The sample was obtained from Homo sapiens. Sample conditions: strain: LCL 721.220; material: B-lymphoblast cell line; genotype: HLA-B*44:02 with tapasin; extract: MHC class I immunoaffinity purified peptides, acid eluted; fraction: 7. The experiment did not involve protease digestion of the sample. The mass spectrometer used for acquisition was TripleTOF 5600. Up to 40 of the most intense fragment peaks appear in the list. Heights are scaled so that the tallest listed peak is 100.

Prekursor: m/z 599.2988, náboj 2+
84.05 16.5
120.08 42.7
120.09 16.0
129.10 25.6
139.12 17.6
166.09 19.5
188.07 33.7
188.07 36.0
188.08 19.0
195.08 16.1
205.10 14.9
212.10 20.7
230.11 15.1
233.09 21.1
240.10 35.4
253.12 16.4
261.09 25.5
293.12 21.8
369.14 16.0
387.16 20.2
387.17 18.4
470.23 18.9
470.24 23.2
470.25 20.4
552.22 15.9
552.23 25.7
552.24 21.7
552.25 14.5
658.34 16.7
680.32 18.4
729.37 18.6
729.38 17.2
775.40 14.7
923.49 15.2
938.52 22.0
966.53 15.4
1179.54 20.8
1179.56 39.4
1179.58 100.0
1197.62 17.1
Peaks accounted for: 166.09 = y1 +F; 253.12 = y2 +S; 552.23 = y5 +PSD; 680.32 = y6 +K; 775.40 = y7-H2O; 240.10 = b2-H2O; 387.17 = b3-H2O; 230.11 = a2; 120.08 = Imm-F
Putative peptide: QEFLKPSDSF [90%]
Mods: none; Explained intensity: 22%; Bonds covered: 4 of 9; Source protein: N-alpha-acetyltransferase 38, NatC auxiliary subunit (NAA38, Q9BRA0); Organism: Homo sapiens